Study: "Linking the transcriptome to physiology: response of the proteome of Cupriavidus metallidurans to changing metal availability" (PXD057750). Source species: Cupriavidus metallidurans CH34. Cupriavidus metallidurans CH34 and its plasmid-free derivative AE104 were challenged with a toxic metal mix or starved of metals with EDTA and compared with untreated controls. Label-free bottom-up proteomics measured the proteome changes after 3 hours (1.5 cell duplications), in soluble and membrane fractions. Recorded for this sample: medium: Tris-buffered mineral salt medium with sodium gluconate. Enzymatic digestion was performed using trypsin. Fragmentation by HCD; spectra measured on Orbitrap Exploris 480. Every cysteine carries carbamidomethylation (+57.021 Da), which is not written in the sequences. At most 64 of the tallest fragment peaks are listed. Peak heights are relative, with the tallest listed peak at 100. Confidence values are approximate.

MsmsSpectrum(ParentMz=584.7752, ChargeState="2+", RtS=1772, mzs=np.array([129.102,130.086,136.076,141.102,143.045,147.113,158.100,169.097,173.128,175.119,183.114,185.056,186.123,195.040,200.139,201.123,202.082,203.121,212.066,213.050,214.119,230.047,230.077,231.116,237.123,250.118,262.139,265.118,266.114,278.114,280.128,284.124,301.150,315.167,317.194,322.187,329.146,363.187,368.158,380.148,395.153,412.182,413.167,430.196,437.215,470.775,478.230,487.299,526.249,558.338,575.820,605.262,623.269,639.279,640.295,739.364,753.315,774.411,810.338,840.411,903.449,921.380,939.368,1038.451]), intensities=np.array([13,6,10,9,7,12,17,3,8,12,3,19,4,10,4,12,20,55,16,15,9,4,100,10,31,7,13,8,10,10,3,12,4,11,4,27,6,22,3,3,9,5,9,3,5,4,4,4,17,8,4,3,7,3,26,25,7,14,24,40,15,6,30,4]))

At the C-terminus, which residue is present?
Lysine, symbol K.

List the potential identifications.
* DNVTVNYTDK: 99%

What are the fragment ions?
y1-18	129.102
y1-17	130.086
imm. Y	136.076
y1	147.113
internal VT-28	173.128
internal VT-18	183.114
internal NV-28	186.123
internal VT	201.123
a2	202.082
b2-18	212.066
b2-17	213.050
internal NV	214.119
b2	230.077
internal NY-28	250.118
y2	262.139
internal NY	278.114
a3	301.150
internal NVT	315.167
b3	329.146
y3	363.187
internal YTD	380.148
b4-18	412.182
b4-17	413.167
b4	430.196
internal TVNY	478.230
y4	526.249
y5-17	623.269
y5	640.295
y6	739.364
y7	840.411
Further peaks fit a co-eluting peptide: TYESEAAVAAR (2+, m/z 584.28): y1 175.119, b2 265.118, y3 317.194, y5 487.299, y6 558.338, y8 774.411, y9 903.449